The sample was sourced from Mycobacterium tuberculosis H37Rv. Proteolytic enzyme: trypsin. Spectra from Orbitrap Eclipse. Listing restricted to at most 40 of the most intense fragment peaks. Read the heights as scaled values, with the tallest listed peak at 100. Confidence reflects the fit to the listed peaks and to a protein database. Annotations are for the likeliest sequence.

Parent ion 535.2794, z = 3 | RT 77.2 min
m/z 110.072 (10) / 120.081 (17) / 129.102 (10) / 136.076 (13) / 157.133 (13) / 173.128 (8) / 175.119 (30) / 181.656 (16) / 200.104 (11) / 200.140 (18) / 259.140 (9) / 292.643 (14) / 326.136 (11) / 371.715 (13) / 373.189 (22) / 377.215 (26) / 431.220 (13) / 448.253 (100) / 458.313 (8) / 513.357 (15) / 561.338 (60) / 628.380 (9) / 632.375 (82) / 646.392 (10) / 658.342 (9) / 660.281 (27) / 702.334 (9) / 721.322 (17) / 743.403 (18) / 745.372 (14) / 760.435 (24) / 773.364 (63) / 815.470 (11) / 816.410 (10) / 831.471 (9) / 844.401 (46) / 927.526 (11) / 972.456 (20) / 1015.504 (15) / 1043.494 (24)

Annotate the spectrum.
y4	448.253
y6	632.375
b7	773.364
y5	561.338
b8	844.401
y1	175.119
b6	660.281
y3	377.215
y7	760.435
b10	1043.494
b9	972.456
y7-NH3	743.403
a10	1015.504
a7	745.372
y7-H2O++	371.715
y9-NH3	927.526
AQ internal	200.104
a8	816.410
y2-NH3	259.140
y8	831.471

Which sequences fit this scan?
{"ADGREMLAQAIATTR": "near certain"}